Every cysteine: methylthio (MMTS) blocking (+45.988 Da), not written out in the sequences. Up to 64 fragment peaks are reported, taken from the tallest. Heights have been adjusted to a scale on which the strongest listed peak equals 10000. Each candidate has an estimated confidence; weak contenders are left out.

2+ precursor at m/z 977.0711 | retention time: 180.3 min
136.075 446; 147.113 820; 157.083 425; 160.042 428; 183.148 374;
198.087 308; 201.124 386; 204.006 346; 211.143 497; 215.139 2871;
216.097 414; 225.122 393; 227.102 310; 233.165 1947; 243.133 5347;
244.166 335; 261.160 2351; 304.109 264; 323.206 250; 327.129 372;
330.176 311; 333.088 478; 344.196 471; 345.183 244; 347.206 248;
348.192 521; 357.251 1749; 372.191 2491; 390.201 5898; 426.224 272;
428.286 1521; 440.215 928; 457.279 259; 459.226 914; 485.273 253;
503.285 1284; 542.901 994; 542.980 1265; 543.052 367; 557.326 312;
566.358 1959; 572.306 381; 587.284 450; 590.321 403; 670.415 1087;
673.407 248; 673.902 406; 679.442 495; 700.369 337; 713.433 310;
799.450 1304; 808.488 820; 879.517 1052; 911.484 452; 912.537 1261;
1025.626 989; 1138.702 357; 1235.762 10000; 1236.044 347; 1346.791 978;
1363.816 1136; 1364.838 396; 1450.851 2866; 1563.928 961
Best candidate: EIFLSQPILLELEAPLK
Est. probability: 0.99
Next best: none
Mods: none | Elemental formula: C93H153N19O26 | Error: +2.2 ppm | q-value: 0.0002 | Order not fixed by the main ion series: E1-I2, P15-L16
Annotated peaks: [(147.113, "y1"), (183.148, "internal PI-CO"), (198.087, "internal SQ-H2O"), (201.124, "internal LS"), (211.143, "internal PI"), (215.139, "a2"), (216.097, "internal SQ"), (225.122, "b2-H2O"), (233.165, "internal IF-CO"), (243.133, "b2"), (261.160, "internal IF"), (348.192, "internal FLS"), (357.251, "y3"), (372.191, "b3-H2O"), (390.201, "b3"), (428.286, "y4"), (485.273, "b4-H2O"), (503.285, "b4"), (557.326, "y5"), (566.358, "internal PILLE"), (572.306, "b5-H2O"), (590.321, "b5"), (670.415, "y6"), (673.407, "y12-H2O²⁺"), (673.902, "y12-NH3²⁺"), (679.442, "internal PILLEL"), (700.369, "b6-H2O"), (799.450, "y7"), (911.484, "b8-NH3"), (912.537, "y8"), (1025.626, "y9"), (1138.702, "y10"), (1235.762, "y11"), (1346.791, "y12-NH3"), (1363.816, "y12"), (1450.851, "y13"), (1563.928, "y14")]

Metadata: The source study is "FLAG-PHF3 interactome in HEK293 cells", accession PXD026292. Sample origin: Homo sapiens. Recorded for this sample: strain: HEK293T; material: cells (anti-FLAG immunoprecipitate); time: 48 h after transfection; extract: glycine eluate, trypsin digest. Enzymatic digestion was performed using trypsin. These are HCD spectra acquired on Q Exactive.